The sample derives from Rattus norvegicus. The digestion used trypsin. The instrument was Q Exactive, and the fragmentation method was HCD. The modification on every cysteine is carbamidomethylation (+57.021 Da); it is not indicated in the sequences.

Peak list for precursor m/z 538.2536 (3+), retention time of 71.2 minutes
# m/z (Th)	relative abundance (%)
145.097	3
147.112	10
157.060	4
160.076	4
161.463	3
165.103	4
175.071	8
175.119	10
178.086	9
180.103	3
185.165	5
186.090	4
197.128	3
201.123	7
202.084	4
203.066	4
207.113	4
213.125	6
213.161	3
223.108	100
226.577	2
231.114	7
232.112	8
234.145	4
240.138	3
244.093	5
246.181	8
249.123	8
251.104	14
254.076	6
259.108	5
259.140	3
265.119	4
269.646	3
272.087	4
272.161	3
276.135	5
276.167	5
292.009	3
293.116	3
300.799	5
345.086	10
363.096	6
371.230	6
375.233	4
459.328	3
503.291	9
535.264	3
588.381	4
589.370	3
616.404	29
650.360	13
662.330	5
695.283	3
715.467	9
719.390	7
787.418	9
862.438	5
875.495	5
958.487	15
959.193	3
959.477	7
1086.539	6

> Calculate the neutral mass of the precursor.
Applying (m/z − 1.00728) × 3 yields 1611.739 Da.

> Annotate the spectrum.
175.119 y1 +R | 276.167 y2 +T | 375.233 y3 +V | 503.291 y4 +Q | 650.360 y5 +F | 787.418 y6 +H | 958.487 y8 +GN | 1086.539 y9 +Q | 251.104 b2 +SY | 259.140 y2-NH3 | 535.264 y9-NH3++ | 223.108 a2 | 201.123 int. VT | 276.135 int. FQ

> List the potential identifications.
SYEFQGNHFQVTR - 99%

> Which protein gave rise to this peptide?
Dipeptidyl peptidase 3 (Dpp3, O55096), residues 236 to 248; number of other genes with the same peptide: 1.

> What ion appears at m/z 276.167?
The ion observed at m/z 276.167 is y2. It represents the last 2 residues (TR), charge 1+.

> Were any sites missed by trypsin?
No.